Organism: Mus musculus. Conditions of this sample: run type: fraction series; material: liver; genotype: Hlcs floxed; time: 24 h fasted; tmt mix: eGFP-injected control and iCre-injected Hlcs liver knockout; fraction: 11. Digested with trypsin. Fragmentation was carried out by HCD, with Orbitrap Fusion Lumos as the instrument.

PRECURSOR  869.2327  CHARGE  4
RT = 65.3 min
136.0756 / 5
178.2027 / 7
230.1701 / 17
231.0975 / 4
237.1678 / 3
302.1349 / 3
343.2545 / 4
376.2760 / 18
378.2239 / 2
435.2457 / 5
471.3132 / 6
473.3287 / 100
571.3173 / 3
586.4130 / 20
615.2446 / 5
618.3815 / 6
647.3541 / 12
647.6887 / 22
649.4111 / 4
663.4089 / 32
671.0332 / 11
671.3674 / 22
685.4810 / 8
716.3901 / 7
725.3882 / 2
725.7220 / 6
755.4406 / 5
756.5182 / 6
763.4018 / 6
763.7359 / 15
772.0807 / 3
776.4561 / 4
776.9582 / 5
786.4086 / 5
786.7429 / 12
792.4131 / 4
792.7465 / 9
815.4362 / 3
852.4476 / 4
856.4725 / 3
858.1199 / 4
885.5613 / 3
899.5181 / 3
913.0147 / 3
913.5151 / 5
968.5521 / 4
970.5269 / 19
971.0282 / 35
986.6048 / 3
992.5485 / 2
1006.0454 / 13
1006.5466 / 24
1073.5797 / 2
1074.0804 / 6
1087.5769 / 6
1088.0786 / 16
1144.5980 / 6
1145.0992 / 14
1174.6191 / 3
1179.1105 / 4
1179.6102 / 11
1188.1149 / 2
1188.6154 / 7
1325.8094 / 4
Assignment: [TMT6plex]-IQFHNVK[TMT6plex]PEC[Carbamidomethyl]LDAYNSLTEAVLPK[TMT6plex] (99%)
Mods: a TMT 6/10/11-plex tag on the N-terminus, a TMT 6/10/11-plex tag on K7, carbamidomethylation on C10 and a TMT 6/10/11-plex tag on K24
Elemental formula: C149[13C]12H256N35[15N]3O44S
Error: +0.6 ppm
Explained intensity: 87%
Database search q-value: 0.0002
Species: Mus musculus
Residues the ladder does not order: P8-E9
Peak annotations:
immonium Y 136.0756
intact tag 230.1701
int(TE) 231.0975
y2^2+ 237.1678
int(TEA) 302.1349
b1 343.2545
y1 376.2760
b4^2+ 378.2239
b5^2+ 435.2457
b2 471.3132
y2 473.3287
b10^3+ 571.3173
y3 586.4130
int(PEC[Carbamidomethyl]LD) 615.2446
b3 618.3815
b12^3+ 647.3541
b12^3+ iso1 647.6887
b7^2+ 663.4089
b13^3+ 671.0332
b13^3+ iso1 671.3674
y4 685.4810
b14^3+ 725.3882
b4 755.4406
y5 756.5182
b15^3+ 763.4018
b15^3+ iso1 763.7359
b9^2+ 776.4561
b9^2+ iso1 776.9582
b16^3+ 792.4131
b16^3+ iso1 792.7465
b10^2+ 856.4725
y6 885.5613
b11^2+ 913.0147
b11^2+ iso1 913.5151
b6 968.5521
b12^2+ 970.5269
b12^2+ iso1 971.0282
y7 986.6048
b13^2+ 1006.0454
b13^2+ iso1 1006.5466
b14^2+ 1087.5769
b14^2+ iso1 1088.0786
b15^2+ 1144.5980
b15^2+ iso1 1145.0992
b16-H2O^2+ 1179.1105
b16-NH3^2+ 1179.6102
b16^2+ 1188.1149
b7 1325.8094